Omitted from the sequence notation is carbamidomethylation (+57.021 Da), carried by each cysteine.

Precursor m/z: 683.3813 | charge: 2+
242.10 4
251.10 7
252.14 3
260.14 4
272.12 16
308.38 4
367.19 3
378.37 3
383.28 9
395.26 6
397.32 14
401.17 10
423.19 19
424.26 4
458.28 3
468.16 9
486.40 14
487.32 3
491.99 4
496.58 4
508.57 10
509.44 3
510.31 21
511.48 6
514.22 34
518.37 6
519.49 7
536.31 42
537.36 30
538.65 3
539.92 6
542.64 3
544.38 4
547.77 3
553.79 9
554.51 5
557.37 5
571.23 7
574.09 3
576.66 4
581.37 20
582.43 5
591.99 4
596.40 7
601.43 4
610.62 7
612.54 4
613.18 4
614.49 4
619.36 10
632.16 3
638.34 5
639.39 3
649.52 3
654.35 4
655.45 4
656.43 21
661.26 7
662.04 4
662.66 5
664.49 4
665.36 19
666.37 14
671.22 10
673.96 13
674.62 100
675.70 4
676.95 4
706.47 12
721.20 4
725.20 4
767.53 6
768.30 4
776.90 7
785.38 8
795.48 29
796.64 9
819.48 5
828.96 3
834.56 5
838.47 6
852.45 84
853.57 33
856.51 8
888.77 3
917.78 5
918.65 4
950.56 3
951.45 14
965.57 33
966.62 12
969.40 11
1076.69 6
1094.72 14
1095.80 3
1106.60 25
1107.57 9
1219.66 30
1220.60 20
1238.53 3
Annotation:
mz,ion
260.14,y2
397.32,y3
510.31,y4
581.37,y5
795.48,y7
852.45,y8
965.57,y9
1094.72,y10
272.12,b2
401.17,b3
514.22,b4
571.23,b5
785.38,b7
856.51,b8
969.40,b9
1106.60,b10
553.79,b10^2
1219.66,b11
664.49,y6-18
665.36,y6-17
834.56,y8-18
1076.69,y10-18
838.47,b8-18
951.45,b9-18
674.62,parent-18^2
511.48,y4+i
582.43,y5+i
796.64,y7+i
853.57,y8+i
966.62,y9+i
1095.80,y10+i
1107.57,b10+i
1220.60,b11+i
Leading candidate: [-17.0265]-CKELGITALHIK
Conf.: 99%
Other candidates: none in contention
PTMs: ammonia loss on the N-terminus; Molecular formula: C61H104N16O17S; Monoisotopic mass: 1364.7486 Da; Intensity explained: 59%; Bond coverage: 9 of 11; Taxon: Homo sapiens

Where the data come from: The analysed material came from Homo sapiens. What were the spectra measured on? LTQ FT. Fragment tolerance: 0.5 m/z.